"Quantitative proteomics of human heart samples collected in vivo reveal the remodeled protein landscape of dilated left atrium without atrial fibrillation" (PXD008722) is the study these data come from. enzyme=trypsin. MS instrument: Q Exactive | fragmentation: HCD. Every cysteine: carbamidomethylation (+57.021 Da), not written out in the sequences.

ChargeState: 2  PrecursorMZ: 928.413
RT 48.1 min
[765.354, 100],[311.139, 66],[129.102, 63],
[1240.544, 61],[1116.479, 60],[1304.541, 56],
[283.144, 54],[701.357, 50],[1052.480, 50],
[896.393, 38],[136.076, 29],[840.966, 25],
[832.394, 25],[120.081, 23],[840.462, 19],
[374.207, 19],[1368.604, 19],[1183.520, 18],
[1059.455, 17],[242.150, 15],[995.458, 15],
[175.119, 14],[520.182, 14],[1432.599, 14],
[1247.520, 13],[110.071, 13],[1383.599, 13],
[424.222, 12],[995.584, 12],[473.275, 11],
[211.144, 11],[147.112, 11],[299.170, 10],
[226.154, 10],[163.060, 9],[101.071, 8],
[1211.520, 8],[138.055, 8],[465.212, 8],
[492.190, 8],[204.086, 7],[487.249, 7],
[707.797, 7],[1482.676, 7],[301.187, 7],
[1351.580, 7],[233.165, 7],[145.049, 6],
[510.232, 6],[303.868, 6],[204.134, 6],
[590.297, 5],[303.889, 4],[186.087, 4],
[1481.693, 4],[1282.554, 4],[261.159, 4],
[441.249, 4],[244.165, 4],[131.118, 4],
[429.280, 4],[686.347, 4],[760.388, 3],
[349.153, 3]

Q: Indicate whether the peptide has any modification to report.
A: Affirmative: oxidation on M14.

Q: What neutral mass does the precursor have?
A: M = (m/z − 1.00728) × 2 = 1854.811 Da.

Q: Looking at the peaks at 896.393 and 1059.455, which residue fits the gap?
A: Subtraction gives 163.062, which matches the residue mass of tyrosine (Y) (163.063).

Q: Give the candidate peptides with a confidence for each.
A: YFLQGMGYMPSASM[Oxidation]TR
Conf.: almost certain

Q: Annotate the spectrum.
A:
  101.07 Q immonium
  120.08 F immonium
  136.08 Y immonium
  175.12 y_1
  186.09 internal-QG
  233.17 internal-FL-CO
  242.15 internal-LQ
  261.16 internal-FL
  283.14 a_2
  299.17 internal-LQG
  311.14 b_2
  424.22 b_3
  510.23 y_4
  701.36 y_7-CH4SO
  707.80 y_13-H2O 2+
  765.35 y_7
  832.39 y_8-CH4SO
  896.39 y_8
  995.46 y_9-CH4SO
  1052.48 y_10-CH4SO
  1059.46 y_9
  1116.48 y_10
  1183.52 y_11-CH4SO
  1240.54 y_12-CH4SO
  1247.52 y_11
  1304.54 y_12
  1368.60 y_13-CH4SO
  1432.60 y_13
  1481.69 y_14-CH4SO

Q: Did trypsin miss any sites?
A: None present.

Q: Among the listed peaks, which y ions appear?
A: y1, y4, y7, y8, y9, y10, y11, y12 and y13.

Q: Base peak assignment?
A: The signal at m/z 765.354 corresponds to y_7, namely the last 7 residues (PSASMTR), charge 1+.